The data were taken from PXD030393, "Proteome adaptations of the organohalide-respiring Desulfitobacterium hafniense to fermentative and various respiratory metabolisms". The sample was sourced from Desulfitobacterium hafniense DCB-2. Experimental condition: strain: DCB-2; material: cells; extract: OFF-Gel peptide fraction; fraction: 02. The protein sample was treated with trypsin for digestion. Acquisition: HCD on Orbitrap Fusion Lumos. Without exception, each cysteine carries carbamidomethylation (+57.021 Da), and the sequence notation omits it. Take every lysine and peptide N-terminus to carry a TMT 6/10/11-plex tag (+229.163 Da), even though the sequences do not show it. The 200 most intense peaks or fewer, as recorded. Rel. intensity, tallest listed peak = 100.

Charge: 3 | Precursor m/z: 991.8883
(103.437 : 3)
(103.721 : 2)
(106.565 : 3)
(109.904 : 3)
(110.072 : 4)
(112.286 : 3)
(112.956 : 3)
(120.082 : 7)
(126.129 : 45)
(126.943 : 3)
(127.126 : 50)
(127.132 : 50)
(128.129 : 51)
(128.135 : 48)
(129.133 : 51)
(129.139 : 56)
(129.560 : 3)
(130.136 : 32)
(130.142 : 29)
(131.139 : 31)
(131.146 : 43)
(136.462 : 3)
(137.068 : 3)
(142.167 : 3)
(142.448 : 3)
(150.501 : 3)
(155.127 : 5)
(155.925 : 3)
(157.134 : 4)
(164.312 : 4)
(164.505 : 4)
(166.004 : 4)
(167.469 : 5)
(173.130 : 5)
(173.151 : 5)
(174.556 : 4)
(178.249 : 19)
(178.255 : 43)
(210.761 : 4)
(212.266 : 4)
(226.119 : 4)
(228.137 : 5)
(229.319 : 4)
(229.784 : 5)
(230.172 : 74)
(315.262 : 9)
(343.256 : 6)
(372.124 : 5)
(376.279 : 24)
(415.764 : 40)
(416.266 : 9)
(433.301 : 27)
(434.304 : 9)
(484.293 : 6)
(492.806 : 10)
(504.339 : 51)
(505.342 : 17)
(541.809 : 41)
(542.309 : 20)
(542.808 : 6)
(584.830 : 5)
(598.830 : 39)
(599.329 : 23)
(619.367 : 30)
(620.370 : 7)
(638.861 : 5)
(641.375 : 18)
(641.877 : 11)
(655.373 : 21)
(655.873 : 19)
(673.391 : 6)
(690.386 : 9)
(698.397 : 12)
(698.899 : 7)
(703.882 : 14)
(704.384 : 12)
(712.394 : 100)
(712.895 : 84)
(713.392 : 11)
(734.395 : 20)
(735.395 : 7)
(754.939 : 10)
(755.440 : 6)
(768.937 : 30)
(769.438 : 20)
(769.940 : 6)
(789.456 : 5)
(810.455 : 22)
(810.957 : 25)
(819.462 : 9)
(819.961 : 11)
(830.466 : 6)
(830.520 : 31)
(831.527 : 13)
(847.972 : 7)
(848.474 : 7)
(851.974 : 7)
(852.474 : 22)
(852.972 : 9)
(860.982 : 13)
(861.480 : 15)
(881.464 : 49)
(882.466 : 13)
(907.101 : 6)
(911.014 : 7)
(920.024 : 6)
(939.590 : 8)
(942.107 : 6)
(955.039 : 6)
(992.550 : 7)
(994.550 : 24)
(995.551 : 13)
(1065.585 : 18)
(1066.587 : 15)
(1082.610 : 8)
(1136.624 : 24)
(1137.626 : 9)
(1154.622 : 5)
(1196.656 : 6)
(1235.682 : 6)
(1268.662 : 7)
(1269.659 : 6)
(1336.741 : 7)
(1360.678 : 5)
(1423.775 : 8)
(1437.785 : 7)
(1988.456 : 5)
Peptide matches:
1. QKDHDNLNITTVAALFDDAGK: almost certain, 99%
Modified residues: only the fixed ones
Formula: C122[13C]12H216N31[15N]3O41
Calculated mass: 2972.6176 Da
Precursor mass error: +8.6 ppm
Cleavages seen: 18 of 20
From protein: Peptidoglycan-binding LysM (Dhaf_2242, B8FSR2)
Protein positions: 158-178
Taxon: Desulfitobacterium hafniense
Observed mass: 2972.643 Da
Peak identities:
m/z 376.279: y(1)
m/z 433.301: y(2)
m/z 504.339: y(3)
m/z 619.367: y(4)
m/z 734.395: y(5)
m/z 881.464: y(6)
m/z 994.550: y(7)
m/z 1065.585: y(8)
m/z 1136.624: y(9)
m/z 1235.682: y(10)
m/z 1336.741: y(11)
m/z 1437.785: y(12)
m/z 830.520: b(3)
m/z 415.764: b(3)²⁺
m/z 484.293: b(4)²⁺
m/z 1082.610: b(5)
m/z 541.809: b(5)²⁺
m/z 1196.656: b(6)
m/z 598.830: b(6)²⁺
m/z 655.373: b(7)²⁺
m/z 1423.775: b(8)
m/z 712.394: b(8)²⁺
m/z 768.937: b(9)²⁺
m/z 819.462: b(10)²⁺
m/z 955.039: b(13)²⁺
m/z 703.882: b(8)-NH3²⁺
m/z 810.455: b(10)-H2O²⁺
m/z 860.982: b(11)-H2O²⁺
m/z 861.480: b(11)-NH3²⁺
m/z 911.014: b(12)-NH3²⁺
m/z 228.137: internal-NL
m/z 110.072: immonium H
m/z 120.082: immonium F
m/z 230.172: cleaved tag
m/z 126.129: tag reporter
m/z 127.126: tag reporter
m/z 127.132: tag reporter
m/z 128.129: tag reporter
m/z 128.135: tag reporter
m/z 129.133: tag reporter
m/z 129.139: tag reporter
m/z 130.136: tag reporter
m/z 130.142: tag reporter
m/z 131.139: tag reporter
m/z 131.146: tag reporter
m/z 416.266: b(3)²⁺ isotope
m/z 434.304: y(2) isotope
m/z 505.342: y(3) isotope
m/z 542.309: b(5)²⁺ isotope
m/z 542.808: b(5)²⁺ 2nd isotope
m/z 599.329: b(6)²⁺ isotope
m/z 620.370: y(4) isotope
m/z 655.873: b(7)²⁺ isotope
m/z 704.384: b(8)-NH3²⁺ isotope
m/z 712.895: b(8)²⁺ isotope
m/z 713.392: b(8)²⁺ 2nd isotope
m/z 735.395: y(5) isotope
m/z 769.438: b(9)²⁺ isotope
m/z 769.940: b(9)²⁺ 2nd isotope
m/z 810.957: b(10)-H2O²⁺ isotope
m/z 819.961: b(10)²⁺ isotope
m/z 831.527: b(3) isotope
m/z 882.466: y(6) isotope
m/z 995.551: y(7) isotope
m/z 1066.587: y(8) isotope
m/z 1137.626: y(9) isotope